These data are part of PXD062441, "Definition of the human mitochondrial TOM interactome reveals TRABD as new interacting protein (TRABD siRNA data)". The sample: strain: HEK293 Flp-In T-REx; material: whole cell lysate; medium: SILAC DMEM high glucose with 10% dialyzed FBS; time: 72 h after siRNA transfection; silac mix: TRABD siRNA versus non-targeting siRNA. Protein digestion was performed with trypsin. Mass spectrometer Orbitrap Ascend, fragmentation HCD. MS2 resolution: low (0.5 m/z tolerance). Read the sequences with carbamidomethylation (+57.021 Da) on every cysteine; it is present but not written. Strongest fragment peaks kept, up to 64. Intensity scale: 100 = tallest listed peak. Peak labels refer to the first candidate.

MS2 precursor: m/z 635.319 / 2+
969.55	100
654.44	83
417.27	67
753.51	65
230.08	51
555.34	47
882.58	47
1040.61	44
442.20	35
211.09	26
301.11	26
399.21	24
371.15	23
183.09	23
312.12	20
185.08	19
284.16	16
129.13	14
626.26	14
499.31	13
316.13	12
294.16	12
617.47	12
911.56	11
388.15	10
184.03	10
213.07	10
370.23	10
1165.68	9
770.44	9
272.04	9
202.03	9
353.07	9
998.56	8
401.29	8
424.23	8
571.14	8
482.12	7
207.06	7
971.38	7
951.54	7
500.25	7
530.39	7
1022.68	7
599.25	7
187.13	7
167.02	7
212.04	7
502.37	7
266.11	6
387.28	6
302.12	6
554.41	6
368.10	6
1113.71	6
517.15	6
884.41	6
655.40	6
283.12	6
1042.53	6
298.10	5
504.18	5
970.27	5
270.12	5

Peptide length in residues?
It contains 12 residues.

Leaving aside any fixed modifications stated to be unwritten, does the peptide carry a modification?
Yes, the peptide is modified: a heavy SILAC label on R12.

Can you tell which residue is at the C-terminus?
R = arginine.

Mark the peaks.
m/z 969.55: y_9
m/z 654.44: y_6
m/z 753.51: y_7
m/z 230.08: b_2
m/z 555.34: y_5
m/z 882.58: y_8
m/z 1040.61: y_10
m/z 442.20: y_4
m/z 301.11: b_3
m/z 371.15: b_4-17 or y_3
m/z 185.08: y_1
m/z 284.16: b_3-17
m/z 626.26: parent-18^2
m/z 499.31: b_5-18
m/z 388.15: b_4
m/z 213.07: b_2-17
m/z 370.23: b_4-18
m/z 202.03: a_2
m/z 424.23: y_4-18
m/z 951.54: y_9-18
m/z 1022.68: y_10-18
m/z 599.25: b_6-17
m/z 517.15: b_5
m/z 655.40: y_6 M+1
m/z 283.12: b_3-18

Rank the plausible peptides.
NDASEVVLAGER(+10) - confident